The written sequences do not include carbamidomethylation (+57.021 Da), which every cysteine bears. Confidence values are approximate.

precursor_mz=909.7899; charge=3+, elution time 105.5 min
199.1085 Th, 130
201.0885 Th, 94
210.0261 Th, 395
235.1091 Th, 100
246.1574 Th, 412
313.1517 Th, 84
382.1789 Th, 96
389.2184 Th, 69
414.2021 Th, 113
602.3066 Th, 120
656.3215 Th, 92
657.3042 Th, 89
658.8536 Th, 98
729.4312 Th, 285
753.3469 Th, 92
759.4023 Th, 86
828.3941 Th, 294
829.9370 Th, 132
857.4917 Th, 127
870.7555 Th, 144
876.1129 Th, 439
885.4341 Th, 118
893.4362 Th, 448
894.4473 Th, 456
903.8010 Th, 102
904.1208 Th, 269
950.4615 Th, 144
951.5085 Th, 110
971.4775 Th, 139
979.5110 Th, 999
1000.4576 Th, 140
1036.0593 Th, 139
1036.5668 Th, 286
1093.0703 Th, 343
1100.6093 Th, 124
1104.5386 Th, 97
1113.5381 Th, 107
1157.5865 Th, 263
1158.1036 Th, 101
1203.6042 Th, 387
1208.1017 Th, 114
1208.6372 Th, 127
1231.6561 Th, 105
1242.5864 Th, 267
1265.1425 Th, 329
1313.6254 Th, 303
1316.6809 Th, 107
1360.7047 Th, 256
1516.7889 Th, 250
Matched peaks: 389.2184 [y3 +VDR] | 729.4312 [y7] | 857.4917 [y8 +Q] | 1100.6093 [y10 +DK] | 1231.6561 [y11 +M] | 1360.7047 [y12 +E] | 1516.7889 [y14 +GV] | 829.9370 [y16 2+ +AA] | 894.4473 [y17 2+ +E] | 979.5110 [y19 2+ +GL] | 1036.0593 [y20 2+ +L] | 1093.0703 [y21 2+ +N] | 1157.5865 [y22 2+ +E] | 1208.1017 [y23 2+ +T] | 1265.1425 [y24 2+ +N] | 876.1129 [y25 3+ +P] | 199.1085 [b2 +TP] | 313.1517 [b3 +N] | 414.2021 [b4 +T] | 885.4341 [y17-H2O 2+] | 753.3469 [b7-NH3] | 903.8010 [precursor-H2O 3+] | 904.1208 [precursor-NH3 3+] | 201.0885 [int(EA)] | 1036.5668 [y20 2+ 13C]
Candidate: TPNTENLGLEAAGVEMDKQGAIVVDR
Estimated confidence: high
Modifications: none
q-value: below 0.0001
Observed mass: 2726.348 Da
Residues the ladder does not order: G8-L9, G13-V14, D17-K18, G20-V23, V24-R26
Likely interfering peptide: ILAEAAHDEPGVIVAEIDTQHSADAR (3+), giving 246.1574 [y2] | 950.4615 [b9] | 1000.4576 [y9] | 1104.5386 [b11] | 1113.5381 [y10] | 1203.6042 [b12] | 1242.5864 [y11] | 1313.6254 [y12]

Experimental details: Proteins were digested with trypsin. Analysis was carried out on Q Exactive.